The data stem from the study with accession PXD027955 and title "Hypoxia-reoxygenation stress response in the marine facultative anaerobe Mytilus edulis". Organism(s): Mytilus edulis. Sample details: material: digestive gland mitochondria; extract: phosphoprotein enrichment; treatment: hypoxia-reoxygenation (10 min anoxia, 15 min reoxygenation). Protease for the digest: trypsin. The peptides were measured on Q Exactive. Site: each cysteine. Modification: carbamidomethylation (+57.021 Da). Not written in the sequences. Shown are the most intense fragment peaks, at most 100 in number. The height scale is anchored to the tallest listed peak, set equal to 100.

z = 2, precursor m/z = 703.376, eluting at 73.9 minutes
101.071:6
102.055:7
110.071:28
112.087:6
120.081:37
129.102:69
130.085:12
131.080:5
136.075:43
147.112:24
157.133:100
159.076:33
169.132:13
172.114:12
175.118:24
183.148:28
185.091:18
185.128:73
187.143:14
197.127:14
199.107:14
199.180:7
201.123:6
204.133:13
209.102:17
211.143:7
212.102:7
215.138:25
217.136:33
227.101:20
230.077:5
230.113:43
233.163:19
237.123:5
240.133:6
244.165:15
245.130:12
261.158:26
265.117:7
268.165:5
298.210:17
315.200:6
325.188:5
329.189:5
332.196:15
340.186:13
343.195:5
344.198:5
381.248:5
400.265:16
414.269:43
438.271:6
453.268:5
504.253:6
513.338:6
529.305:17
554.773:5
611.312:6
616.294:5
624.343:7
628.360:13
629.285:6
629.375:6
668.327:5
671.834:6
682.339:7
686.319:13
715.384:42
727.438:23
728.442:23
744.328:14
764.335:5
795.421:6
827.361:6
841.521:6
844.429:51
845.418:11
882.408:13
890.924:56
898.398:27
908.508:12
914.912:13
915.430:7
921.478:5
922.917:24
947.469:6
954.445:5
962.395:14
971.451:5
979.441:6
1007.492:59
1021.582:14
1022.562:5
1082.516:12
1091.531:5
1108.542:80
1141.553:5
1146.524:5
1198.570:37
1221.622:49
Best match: AILTYEWERPK (secure)
Modified residues: none; Monoisotopic mass: 1404.7402 Da; Cleavages seen: 9 of 10; Measured neutral mass: 1404.737 Da
Explained peaks:
147.112,y1
244.165,y2
400.265,y3
529.305,y4
715.384,y5
844.429,y6
1007.492,y7
504.253,y7²⁺
1108.542,y8
554.773,y8²⁺
1221.622,y9
611.312,y9²⁺
185.128,b2
298.210,b3
129.102,y1-H2O
130.085,y1-NH3
381.248,b4-H2O
157.133,a2
102.055,imm E
112.087,imm R-NH3
136.075,imm Y